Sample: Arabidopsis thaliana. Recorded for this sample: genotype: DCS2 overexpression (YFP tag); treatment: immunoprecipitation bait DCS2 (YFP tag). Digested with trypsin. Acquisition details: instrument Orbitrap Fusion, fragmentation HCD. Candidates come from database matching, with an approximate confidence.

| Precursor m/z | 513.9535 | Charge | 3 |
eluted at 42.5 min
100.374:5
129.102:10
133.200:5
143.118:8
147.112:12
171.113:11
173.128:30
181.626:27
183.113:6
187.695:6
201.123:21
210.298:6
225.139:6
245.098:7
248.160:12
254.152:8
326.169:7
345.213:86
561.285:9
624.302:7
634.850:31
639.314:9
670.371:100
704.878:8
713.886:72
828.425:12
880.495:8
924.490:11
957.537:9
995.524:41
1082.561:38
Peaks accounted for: y1 = 147.112 | y2 = 248.160 | y3 = 345.213 | y5 = 561.285 | y12(2+) = 634.850 | y13(2+) = 670.371 | y14(2+) = 713.886 | b2 = 201.123 | b9 = 880.495 | y1-H2O = 129.102 | y14-H2O(2+) = 704.878 | b2-H2O = 183.113 | b3-H2O = 254.152 | a2 = 173.128
Best candidate: LSAGARPNLVTDPTK
Confidence: 99%
PTMs: none
Molecular formula: C66H114N20O22
Error: -1.9 ppm
Matched intensity: 66%
Cleavages seen: 8 of 14
Specificity: one end was not made by the enzyme